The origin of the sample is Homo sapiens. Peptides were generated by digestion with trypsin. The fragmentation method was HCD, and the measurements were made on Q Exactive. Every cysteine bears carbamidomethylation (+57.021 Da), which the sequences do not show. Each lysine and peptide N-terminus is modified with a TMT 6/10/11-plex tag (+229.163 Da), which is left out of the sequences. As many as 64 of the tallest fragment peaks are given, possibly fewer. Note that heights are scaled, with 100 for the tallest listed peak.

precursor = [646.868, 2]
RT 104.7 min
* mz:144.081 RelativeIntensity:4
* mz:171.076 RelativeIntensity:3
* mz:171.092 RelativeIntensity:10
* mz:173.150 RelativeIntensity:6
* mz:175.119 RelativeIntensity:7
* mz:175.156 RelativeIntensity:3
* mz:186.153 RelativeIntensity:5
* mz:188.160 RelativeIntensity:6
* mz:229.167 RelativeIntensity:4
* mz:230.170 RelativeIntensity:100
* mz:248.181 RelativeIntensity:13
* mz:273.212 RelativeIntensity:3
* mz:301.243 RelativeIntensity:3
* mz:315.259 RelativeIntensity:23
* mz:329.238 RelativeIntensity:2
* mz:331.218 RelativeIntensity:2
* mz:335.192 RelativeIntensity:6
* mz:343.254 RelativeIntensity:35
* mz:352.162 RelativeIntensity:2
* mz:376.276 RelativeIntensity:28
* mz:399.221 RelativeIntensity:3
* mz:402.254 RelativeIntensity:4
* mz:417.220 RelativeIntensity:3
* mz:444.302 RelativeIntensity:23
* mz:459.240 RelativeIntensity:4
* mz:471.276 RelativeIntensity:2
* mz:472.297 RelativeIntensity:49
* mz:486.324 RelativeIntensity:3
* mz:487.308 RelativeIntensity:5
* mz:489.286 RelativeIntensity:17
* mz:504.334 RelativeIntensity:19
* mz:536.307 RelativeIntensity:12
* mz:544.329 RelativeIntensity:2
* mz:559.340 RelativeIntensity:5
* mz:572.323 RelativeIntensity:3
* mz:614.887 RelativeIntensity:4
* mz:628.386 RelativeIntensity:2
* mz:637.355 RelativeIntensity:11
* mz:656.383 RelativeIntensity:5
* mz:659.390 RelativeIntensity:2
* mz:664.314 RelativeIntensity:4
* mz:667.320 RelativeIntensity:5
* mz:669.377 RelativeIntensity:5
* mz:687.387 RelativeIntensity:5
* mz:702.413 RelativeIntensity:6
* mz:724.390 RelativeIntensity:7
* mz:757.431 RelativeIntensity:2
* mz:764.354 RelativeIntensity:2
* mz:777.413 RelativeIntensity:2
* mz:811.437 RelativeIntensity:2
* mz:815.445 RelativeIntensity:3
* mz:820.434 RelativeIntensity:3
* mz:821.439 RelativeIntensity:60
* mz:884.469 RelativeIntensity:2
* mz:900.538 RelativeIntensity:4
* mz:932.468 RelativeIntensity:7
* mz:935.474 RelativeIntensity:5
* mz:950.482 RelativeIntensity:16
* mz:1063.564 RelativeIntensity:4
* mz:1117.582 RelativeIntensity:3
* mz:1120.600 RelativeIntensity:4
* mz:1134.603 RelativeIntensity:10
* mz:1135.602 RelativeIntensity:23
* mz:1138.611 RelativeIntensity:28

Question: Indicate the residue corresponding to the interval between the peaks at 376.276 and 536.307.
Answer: The two peaks differ by 160.031; this matches cysteine (C) with carbamidomethylation, residue mass 160.031.

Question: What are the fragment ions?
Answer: tag ion 230.17; a1 315.26; b1 343.25; y1 376.28; a2 444.30; b2 472.30; y2 536.31; a4 628.39; y3 637.36; b4 656.38; y4 724.39; b5 757.43; y5 821.44; y6-18 932.47; y6 950.48

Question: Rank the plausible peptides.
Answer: LEPSTCK 99%

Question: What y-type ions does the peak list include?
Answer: y1, y2, y3, y4, y5 and y6.